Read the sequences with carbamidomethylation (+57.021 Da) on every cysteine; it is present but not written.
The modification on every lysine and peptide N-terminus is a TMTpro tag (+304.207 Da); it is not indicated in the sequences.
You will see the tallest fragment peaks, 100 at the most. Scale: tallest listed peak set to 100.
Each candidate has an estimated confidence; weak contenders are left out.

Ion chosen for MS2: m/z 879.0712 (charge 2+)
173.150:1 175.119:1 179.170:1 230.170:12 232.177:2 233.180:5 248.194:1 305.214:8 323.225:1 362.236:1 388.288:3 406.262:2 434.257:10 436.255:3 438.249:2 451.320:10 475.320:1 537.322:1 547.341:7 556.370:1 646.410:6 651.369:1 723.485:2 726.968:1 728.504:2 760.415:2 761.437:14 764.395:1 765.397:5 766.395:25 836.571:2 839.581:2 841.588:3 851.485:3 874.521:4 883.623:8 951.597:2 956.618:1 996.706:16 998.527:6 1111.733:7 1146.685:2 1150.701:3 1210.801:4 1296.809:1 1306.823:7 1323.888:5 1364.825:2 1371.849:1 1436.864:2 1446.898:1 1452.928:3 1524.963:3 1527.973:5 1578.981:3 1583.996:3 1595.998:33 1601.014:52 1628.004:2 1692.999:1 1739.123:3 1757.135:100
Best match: ELVDIKK (0.90); alternatively ELVDLKK (0.10)
Calculated monoisotopic mass: 1756.1280 Da | Precursor error: -0.1 ppm | Share of listed intensity explained: 50% | Bond coverage: 6 of 6 | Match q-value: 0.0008 | Neutral mass: 1756.128 Da | Stretches of unproven order: none
Labelled peaks under the best match:
305.214,tag ion
406.262,a1
434.257,b1
451.320,y1
547.341,b2
556.370,y4^2
646.410,b3
761.437,b4
874.521,b5
883.623,y2
996.706,y3
1111.733,y4
1210.801,y5
1306.823,b6
1323.888,y6
1757.135,precursor

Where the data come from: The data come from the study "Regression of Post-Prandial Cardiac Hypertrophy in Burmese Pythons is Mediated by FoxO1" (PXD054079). Sampled organism(s): Python bivittatus. Sample details: material: heart ventricle tissue; mixed: pooled feeding timepoints (TMT multiplex). enzyme=trypsin. Instrument used: Q Exactive HF-X. Fragment peaks have been charge-reduced to 1+ wherever their charge could be determined.